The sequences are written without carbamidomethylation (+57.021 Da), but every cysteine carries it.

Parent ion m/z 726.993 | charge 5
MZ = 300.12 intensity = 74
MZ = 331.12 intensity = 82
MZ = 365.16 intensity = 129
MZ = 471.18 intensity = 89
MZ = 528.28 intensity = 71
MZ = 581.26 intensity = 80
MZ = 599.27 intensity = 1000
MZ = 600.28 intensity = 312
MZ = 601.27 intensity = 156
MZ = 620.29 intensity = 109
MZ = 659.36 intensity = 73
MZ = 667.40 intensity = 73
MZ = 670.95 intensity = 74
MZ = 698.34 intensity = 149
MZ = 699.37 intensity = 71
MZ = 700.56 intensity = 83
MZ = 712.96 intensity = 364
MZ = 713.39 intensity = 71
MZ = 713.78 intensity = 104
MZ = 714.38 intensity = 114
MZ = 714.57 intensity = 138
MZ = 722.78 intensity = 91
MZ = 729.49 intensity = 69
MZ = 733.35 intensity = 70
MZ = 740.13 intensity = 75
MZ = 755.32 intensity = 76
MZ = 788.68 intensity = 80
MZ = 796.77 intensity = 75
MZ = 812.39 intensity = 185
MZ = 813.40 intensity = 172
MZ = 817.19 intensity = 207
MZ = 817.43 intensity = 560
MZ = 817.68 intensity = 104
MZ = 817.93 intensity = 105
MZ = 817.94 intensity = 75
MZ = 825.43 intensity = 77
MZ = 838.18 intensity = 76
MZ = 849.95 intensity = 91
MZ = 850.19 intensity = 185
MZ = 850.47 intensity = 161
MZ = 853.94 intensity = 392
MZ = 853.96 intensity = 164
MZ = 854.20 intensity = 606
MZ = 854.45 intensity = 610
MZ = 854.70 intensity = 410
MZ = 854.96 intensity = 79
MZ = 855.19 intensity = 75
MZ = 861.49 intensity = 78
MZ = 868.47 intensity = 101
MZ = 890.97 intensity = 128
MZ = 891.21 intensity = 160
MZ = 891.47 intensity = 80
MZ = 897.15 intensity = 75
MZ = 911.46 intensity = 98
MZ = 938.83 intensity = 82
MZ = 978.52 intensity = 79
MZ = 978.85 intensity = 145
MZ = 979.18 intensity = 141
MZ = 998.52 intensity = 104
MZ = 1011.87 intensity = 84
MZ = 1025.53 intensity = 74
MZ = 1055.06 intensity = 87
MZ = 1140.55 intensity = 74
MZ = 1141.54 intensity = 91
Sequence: AFM[+15.9949]DTGLARVTTGARIFAVLKGVVDGGVNVPHSMK
Confidence: 90%
Formula: C160H264N46O46S2 | Intensity explained: 28% | Bonds covered: 10 of 34 | Measured neutral mass: 3629.929 Da
Ion assignments: y5(2+) (300.12); y3 (365.16); y5-18 (581.26); y5 (599.27); y5 iso1 (600.28); y12(2+) (620.29); y6 (698.34); y6 iso1 (699.37); y7 (812.39); y17(2+) (868.47); y8 (911.46); b29(3+) (978.85); b19(2+) or y29(3+) (998.52); y10 (1025.53); b20(2+) (1055.06); y11 (1140.55)

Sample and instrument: Sample: Euglena gracilis. Sample conditions: strain: NIES-48; material: cells; treatment: anaerobic (sealed, dark, no shaking, 2 days); medium: nitrogen-free modified Cramer-Myers medium pH 3.5; extract: K-epsilon-GG ubiquitin remnant peptide enrichment; method: timsTOF HT, 60 min gradient, DDA. The sample was digested using trypsin. Fragments were measured at unit resolution, so match them within 0.5 m/z.